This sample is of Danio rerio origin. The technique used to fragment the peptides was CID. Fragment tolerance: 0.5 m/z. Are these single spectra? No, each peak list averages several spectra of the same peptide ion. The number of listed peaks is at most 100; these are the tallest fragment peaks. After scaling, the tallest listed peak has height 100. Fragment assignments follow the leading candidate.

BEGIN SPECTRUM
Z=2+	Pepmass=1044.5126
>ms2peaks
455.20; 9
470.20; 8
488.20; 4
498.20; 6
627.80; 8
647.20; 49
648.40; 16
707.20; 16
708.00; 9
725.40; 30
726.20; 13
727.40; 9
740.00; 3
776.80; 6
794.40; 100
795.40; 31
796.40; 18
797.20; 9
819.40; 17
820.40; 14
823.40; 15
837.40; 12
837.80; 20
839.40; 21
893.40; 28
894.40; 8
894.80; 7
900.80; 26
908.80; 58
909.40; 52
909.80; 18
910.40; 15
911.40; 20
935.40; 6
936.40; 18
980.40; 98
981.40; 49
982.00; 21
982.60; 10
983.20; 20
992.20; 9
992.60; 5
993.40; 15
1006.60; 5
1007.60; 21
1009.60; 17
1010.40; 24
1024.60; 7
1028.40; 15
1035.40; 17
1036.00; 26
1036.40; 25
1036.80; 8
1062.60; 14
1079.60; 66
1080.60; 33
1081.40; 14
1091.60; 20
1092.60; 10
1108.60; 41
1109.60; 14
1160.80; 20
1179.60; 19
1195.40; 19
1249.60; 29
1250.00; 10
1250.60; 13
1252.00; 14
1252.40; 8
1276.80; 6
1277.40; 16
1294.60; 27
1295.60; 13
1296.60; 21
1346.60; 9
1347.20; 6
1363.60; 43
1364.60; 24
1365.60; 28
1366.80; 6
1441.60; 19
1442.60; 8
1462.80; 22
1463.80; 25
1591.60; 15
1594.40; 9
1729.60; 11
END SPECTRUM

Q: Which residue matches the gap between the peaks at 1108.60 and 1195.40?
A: The gap amounts to 86.80; the matching residue is serine (S) at residue mass 87.03.

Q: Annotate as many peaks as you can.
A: y5 647.20; y6 +F 794.40; y7 +V 893.40; y8 +S 980.40; y9 +V 1079.60; y11 +GI 1249.60; y12 +N 1363.60; y13 +V 1462.80; y14 +E 1591.60; y16++ +PQ 908.80; b7 725.40; b8 +N 839.40; b10 +GI 1009.60; b11 +V 1108.60; b12 +S 1195.40; b13 +V 1294.60; b14 +F 1441.60; b16 +C(cam)Q 1729.60; y4-NH3 470.20; y12-NH3 1346.60; b7-H2O 707.20; b10-NH3 992.60; b11-NH3 1091.60; b13-H2O 1276.80; parent-H2O++ 1035.40; y6 M+1 795.40; y7 M+1 894.40; y8 M+1 981.40; y9 M+1 1080.60; b11-NH3 M+1 1092.60; b11 M+1 1109.60; b13 M+1 1295.60; y12 M+1 1364.60; b14 M+1 1442.60; y13 M+1 1463.80

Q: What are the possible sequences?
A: VGDPQEVNGIVSVFC(cam)QSPR (near certain, 99%)

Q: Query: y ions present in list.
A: y5, y6, y7, y8, y9, y11, y12, y13, y14 and y16.

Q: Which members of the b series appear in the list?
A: b7, b8, b10, b11, b12, b13, b14 and b16.

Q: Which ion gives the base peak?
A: The identity of the m/z 794.40 peak is y6: the last 6 residues (FCQSPR), charge 1+.

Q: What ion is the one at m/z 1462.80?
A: Ion: y13. m/z: 1462.80. Corresponds to the last 13 residues (VNGIVSVFCQSPR), charge 1+.